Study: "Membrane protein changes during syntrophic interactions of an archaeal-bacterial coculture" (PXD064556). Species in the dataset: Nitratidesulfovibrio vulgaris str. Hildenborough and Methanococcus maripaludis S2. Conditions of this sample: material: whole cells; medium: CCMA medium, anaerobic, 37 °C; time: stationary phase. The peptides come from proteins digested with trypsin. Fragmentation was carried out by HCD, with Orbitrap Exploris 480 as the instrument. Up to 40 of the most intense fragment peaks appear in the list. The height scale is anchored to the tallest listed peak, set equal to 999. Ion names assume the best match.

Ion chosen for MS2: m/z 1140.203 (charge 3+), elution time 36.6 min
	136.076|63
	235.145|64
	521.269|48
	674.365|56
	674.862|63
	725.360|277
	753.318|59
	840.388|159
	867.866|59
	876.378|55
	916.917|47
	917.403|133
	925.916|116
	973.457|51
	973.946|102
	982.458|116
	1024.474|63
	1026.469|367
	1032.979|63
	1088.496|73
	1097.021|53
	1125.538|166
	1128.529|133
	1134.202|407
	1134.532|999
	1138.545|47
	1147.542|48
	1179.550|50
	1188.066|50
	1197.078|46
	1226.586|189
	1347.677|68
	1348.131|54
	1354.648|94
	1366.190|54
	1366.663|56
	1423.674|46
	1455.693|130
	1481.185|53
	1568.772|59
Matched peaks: 521.27 [y5] | 725.36 [y7] | 840.39 [y8] | 1026.47 [y9] | 1125.54 [y10] | 1226.59 [y11] | 1354.65 [y12] | 1455.69 [y13] | 1568.77 [y14] | 1423.67 [y26^2] | 1481.19 [y27^2] | 876.38 [b16^2] | 925.92 [b17^2] | 982.46 [b18^2] | 1032.98 [b19^2] | 1097.02 [b20^2] | 1147.54 [b21^2] | 1197.08 [b22^2] | 753.32 [b13-NH3^2] | 867.87 [b16-NH3^2] | 916.92 [b17-H2O^2] | 917.40 [b17-NH3^2] | 973.46 [b18-H2O^2] | 973.95 [b18-NH3^2] | 1024.47 [b19-NH3^2] | 1088.50 [b20-NH3^2] | 1188.07 [b22-H2O^2] | 1134.20 [precursor-H2O^3] | 1134.53 [precursor-NH3^3]
Peptide: QSNKDDEFTERGDASAVLTQTVWDGFATSSR [very likely]
Formula: C144H220N42O55 | Theoretical neutral mass: 3417.5709 Da | Explained intensity: 85% | Bond coverage: 12 of 30 | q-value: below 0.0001 | Species: Nitratidesulfovibrio vulgaris | Order taken from the database: Q1-K4, D6-A16, G25-F26, A27-R31